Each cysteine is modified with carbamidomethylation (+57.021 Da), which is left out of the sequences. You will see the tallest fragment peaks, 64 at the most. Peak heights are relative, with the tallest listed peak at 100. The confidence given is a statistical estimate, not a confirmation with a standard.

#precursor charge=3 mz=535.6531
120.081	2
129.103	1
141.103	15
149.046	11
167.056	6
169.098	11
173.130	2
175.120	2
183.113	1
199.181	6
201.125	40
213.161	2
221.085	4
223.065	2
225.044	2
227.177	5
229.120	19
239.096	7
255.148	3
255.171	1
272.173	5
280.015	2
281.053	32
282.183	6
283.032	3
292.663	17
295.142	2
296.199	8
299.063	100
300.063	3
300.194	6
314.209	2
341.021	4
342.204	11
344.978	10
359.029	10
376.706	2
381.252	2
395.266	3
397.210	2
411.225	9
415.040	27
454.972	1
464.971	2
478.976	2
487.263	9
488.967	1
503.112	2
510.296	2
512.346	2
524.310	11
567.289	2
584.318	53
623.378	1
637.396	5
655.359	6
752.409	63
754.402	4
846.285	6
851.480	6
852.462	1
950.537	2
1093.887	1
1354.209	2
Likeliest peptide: DLLLSLVVPAPSQPR, probability 99%
Formula: C73H125N19O21 | Mass error: +4.8 ppm | Backbone bonds with an ion: 9 of 14 | From protein: Leucine-rich repeat-containing protein 36 (LRRC36, Q1X8D7) | Location: 558-572 | Measured neutral mass: 1603.937 Da
Peaks accounted for: 141.10 = int(PA-CO) | 169.10 = int(PA) | 175.12 = y1 | 199.18 = int(LL-CO) | 201.13 = a2 | 213.16 = int(LV) | 227.18 = int(LL) | 229.12 = b2 | 255.15 = y2-NH3 | 272.17 = y2 | 282.18 = int(SLV-H2O) | 292.66 = y5^2+ | 296.20 = int(VVP) | 300.19 = int(SLV) | 314.21 = a3 | 342.20 = b3 | 376.71 = y7^2+ | 487.26 = y4 | 524.31 = b5-H2O | 567.29 = y5-NH3 | 584.32 = y5 | 623.38 = y12-H2O^2+ | 637.40 = b6-H2O | 655.36 = y6 | 752.41 = y7 | 851.48 = y8

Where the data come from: The sample is from Homo sapiens. The digesting enzyme was trypsin. Fragmentation mode: HCD.